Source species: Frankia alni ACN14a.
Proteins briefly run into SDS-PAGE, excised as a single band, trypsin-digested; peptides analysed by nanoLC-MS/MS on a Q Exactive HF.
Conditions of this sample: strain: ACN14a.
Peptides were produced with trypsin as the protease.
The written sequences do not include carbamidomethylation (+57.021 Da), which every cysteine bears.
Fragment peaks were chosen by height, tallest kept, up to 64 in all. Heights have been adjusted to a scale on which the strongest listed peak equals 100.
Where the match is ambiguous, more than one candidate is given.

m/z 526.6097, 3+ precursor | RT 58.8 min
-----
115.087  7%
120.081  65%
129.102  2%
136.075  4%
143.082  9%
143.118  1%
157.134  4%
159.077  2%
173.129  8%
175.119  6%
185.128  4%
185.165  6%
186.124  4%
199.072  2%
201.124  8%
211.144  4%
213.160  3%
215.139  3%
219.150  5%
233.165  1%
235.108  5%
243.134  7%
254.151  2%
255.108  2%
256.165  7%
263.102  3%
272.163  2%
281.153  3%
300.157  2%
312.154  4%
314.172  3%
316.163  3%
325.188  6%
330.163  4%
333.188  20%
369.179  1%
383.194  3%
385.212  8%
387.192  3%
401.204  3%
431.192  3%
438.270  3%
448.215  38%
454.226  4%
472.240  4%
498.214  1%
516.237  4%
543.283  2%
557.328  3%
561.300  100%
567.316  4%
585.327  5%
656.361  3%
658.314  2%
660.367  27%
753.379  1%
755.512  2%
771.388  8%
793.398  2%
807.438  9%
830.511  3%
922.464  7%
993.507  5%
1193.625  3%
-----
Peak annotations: 333.188: y3, 448.215: y4, 561.300: y5, 281.153: y5(2+), 660.367: y6, 807.438: y7, 922.464: y8, 993.507: y9, 1193.625: y11, 143.082: b2, 256.165: b3, 385.212: b4, 472.240: b5, 585.327: b6, 656.361: b7, 771.388: b8, 159.077: y2-H2O, 316.163: y3-NH3, 431.192: y4-NH3, 543.283: y5-H2O, 454.226: b5-H2O, 567.316: b6-H2O, 753.379: b8-H2O, 115.087: a2, 557.328: a6, 157.134: internal-AL-CO, 173.129: internal-SL-CO, 185.128: internal-AL, 185.165: internal-VI-CO, 201.124: internal-SL, 213.160: internal-VI, 215.139: internal-LE-CO, 235.108: internal-DF-CO, 243.134: internal-LE, 254.151: internal-SLA-H2O, 263.102: internal-DF, 272.163: internal-SLA, 300.157: internal-LAD, 312.154: internal-LES-H2O, 314.172: internal-ALE, 330.163: internal-LES, 401.204: internal-ALES, 120.081: immonium F
Rank 1: AALESLADFVIDRTG
Chance of being right: 99%
Modified residues: none
Formula: C69H112N18O24
Error: -1.5 ppm
Explained intensity: 87%
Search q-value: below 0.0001
Organism: Frankia alni
Precursor neutral mass: 1576.807 Da
Residues the ladder does not order: R13-G15